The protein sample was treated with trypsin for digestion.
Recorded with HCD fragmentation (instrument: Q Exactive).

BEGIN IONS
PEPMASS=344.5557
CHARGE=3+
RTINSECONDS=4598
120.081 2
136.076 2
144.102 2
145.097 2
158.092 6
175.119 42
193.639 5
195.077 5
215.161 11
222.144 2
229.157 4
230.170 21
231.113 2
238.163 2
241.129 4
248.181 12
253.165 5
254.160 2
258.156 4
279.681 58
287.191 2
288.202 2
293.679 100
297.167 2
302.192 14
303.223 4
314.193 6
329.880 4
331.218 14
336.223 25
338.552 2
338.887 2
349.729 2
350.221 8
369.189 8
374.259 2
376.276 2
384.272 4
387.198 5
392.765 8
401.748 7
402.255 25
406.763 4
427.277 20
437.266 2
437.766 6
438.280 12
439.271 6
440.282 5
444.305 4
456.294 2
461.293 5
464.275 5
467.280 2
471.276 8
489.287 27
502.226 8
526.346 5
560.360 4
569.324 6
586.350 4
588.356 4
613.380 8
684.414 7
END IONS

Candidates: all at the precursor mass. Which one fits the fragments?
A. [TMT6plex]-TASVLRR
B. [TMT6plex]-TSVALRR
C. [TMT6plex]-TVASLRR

Answer: A
Matches among the b and y ions: 6 for A, 4 for B and 4 for C.

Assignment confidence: 98%
What each peak is: 175.119 y1 | 444.305 y3 | 331.218 b1 | 402.255 b2 | 489.287 b3 | 588.356 b4 | 158.092 y1-NH3 | 314.193 y2-NH3 | 427.277 y3-NH3 | 526.346 y4-NH3 | 613.380 y5-NH3 | 684.414 y6-NH3 | 471.276 b3-H2O | 303.223 a1 | 374.259 a2 | 461.293 a3 | 560.360 a4 | 338.552 precursor-H2O(3+) | 456.294 int. SVLR | 230.170 tag ion | 338.887 precursor-H2O(3+) isotope